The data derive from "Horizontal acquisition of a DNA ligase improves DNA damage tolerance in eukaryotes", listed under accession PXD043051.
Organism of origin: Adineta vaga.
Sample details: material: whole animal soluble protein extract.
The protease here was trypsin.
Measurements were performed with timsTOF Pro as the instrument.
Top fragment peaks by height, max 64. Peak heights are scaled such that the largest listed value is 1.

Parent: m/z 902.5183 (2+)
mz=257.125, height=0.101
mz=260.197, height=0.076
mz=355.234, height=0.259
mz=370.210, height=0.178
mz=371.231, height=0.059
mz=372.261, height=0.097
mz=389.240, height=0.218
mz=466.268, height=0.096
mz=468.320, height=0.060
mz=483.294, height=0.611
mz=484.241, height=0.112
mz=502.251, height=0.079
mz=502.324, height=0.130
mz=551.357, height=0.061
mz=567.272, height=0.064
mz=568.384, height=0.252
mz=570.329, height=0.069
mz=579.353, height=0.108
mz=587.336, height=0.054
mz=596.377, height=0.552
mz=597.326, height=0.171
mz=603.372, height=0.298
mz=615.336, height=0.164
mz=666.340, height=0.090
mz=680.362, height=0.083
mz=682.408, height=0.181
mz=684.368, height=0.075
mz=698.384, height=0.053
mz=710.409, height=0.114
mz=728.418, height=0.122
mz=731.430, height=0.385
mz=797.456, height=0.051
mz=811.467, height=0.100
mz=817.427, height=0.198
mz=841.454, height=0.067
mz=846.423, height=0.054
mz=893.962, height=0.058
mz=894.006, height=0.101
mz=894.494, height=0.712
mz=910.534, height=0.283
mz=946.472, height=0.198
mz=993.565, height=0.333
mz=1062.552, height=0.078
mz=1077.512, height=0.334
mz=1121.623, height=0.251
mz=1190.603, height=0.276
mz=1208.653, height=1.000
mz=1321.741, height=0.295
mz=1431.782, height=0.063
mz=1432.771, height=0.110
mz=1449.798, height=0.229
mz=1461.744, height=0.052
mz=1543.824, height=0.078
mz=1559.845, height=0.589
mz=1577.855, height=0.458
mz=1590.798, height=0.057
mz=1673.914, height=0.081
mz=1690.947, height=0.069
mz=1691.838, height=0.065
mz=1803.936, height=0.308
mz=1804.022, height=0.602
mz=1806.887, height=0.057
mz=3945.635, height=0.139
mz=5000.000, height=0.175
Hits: {"LLQQISQVYQTIELK": "99%"}
Chemical formula: C82H138N20O25
Monoisotopic mass: 1803.0142 Da
Share of listed intensity explained: 69%
Observed mass: 1803.022 Da
Residues the ladder does not order: L14-K15
Matched peaks:
mz=257.125, height=0.101, label=int(QQ)
mz=260.197, height=0.076, label=y(2)
mz=355.234, height=0.259, label=b(3)
mz=370.210, height=0.178, label=int(LQQ)
mz=371.231, height=0.059, label=y(3)-H2O
mz=372.261, height=0.097, label=?
mz=389.240, height=0.218, label=y(3)
mz=466.268, height=0.096, label=b(4)-NH3
mz=468.320, height=0.060, label=?
mz=483.294, height=0.611, label=b(4)
mz=484.241, height=0.112, label=?
mz=502.251, height=0.079, label=?
mz=502.324, height=0.130, label=y(4)
mz=551.357, height=0.061, label=?
mz=567.272, height=0.064, label=?
mz=568.384, height=0.252, label=a(5)
mz=570.329, height=0.069, label=?
mz=579.353, height=0.108, label=b(5)-NH3
mz=587.336, height=0.054, label=?
mz=596.377, height=0.552, label=b(5)
mz=597.326, height=0.171, label=?
mz=603.372, height=0.298, label=y(5)
mz=615.336, height=0.164, label=?
mz=666.340, height=0.090, label=?
mz=680.362, height=0.083, label=?
mz=682.408, height=0.181, label=?
mz=684.368, height=0.075, label=?
mz=698.384, height=0.053, label=?
mz=710.409, height=0.114, label=?
mz=728.418, height=0.122, label=?
mz=731.430, height=0.385, label=y(6)
mz=797.456, height=0.051, label=?
mz=811.467, height=0.100, label=b(7)
mz=817.427, height=0.198, label=?
mz=841.454, height=0.067, label=?
mz=846.423, height=0.054, label=?
mz=893.962, height=0.058, label=?
mz=894.006, height=0.101, label=p-NH3^2+
mz=894.494, height=0.712, label=y(7)
mz=910.534, height=0.283, label=b(8)
mz=946.472, height=0.198, label=?
mz=993.565, height=0.333, label=y(8)
mz=1062.552, height=0.078, label=?
mz=1077.512, height=0.334, label=?
mz=1121.623, height=0.251, label=y(9)
mz=1190.603, height=0.276, label=?
mz=1208.653, height=1.000, label=y(10)
mz=1321.741, height=0.295, label=y(11)
mz=1431.782, height=0.063, label=y(12)-H2O
mz=1432.771, height=0.110, label=y(12)-NH3
mz=1449.798, height=0.229, label=y(12)
mz=1461.744, height=0.052, label=?
mz=1543.824, height=0.078, label=?
mz=1559.845, height=0.589, label=y(13)-H2O
mz=1577.855, height=0.458, label=y(13)
mz=1590.798, height=0.057, label=?
mz=1673.914, height=0.081, label=y(14)-NH3
mz=1690.947, height=0.069, label=y(14)
mz=1691.838, height=0.065, label=?
mz=1803.936, height=0.308, label=?
mz=1804.022, height=0.602, label=p
mz=1806.887, height=0.057, label=?
mz=3945.635, height=0.139, label=?
mz=5000.000, height=0.175, label=?